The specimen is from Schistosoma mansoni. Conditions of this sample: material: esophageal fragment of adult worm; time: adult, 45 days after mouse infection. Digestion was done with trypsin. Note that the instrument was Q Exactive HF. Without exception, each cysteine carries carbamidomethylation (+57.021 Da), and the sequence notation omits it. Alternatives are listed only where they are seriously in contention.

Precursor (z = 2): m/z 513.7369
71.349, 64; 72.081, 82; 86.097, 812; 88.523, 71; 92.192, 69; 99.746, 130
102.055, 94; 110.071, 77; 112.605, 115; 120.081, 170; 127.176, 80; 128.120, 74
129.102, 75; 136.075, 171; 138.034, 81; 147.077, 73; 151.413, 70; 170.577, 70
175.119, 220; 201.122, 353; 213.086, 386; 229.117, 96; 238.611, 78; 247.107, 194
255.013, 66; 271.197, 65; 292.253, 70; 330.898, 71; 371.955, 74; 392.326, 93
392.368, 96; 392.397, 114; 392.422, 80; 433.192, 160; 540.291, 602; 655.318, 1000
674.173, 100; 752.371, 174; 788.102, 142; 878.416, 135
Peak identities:
- y1 +R, 175.119
- y4 +FFA, 540.291
- y5 +D, 655.318
- y6 +P, 752.371
- a2, 247.107
- imm(F), 120.081
- imm(Y), 136.075
Assignment: [-17.0265]-QYPDFFAR, probability 0.98
Mods: cyclisation to pyroglutamate on the N-terminus
Elemental formula: C50H63N11O13
Error: -1.4 ppm
Share of listed intensity explained: 38%
Bonds covered: 4 of 7
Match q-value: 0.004
Taxon: Schistosoma mansoni
Precursor neutral mass: 1025.459 Da